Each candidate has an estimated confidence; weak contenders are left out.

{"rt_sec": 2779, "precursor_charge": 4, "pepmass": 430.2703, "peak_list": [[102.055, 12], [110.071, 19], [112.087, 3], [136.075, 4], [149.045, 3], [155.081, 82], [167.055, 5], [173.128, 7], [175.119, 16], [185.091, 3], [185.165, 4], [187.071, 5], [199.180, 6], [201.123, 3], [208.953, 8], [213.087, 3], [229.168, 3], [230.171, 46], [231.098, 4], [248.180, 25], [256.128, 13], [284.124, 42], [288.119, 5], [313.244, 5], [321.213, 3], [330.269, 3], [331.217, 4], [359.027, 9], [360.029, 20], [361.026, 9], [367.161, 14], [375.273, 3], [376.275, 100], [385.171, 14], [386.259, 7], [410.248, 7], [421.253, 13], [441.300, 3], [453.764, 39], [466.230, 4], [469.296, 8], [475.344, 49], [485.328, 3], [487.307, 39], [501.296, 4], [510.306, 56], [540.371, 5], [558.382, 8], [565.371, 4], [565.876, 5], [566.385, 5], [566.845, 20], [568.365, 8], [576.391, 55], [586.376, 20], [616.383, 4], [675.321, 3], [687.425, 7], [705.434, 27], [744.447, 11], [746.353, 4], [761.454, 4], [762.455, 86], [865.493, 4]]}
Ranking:
1. EK(+229.16)VLLSSAK(+229.16)ER	almost certain, 99%
Elemental formula: C70[13C]8H138N18[15N]2O22
Theoretical neutral mass: 1717.0504 Da
Share of listed intensity explained: 29%
Bonds covered: 6 of 10
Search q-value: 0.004
Protein's organism: Canis lupus
Order taken from the database: E1-K2, S7-E10
Marked peaks: [(102.055, "a1"), (112.087, "imm. R-NH3"), (175.119, "y1"), (230.171, "intact tag"), (410.248, "y5^2"), (453.764, "y6^2"), (469.296, "b2-H2O"), (487.307, "b2"), (501.296, "y7-H2O^2"), (510.306, "y7^2"), (558.382, "a3"), (566.845, "y8^2"), (568.365, "b3-H2O"), (586.376, "b3"), (616.383, "y9^2")]

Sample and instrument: The material is from Canis lupus. Sample conditions: material: serum. Enzymatic digestion was performed using trypsin. The instrument was Q Exactive.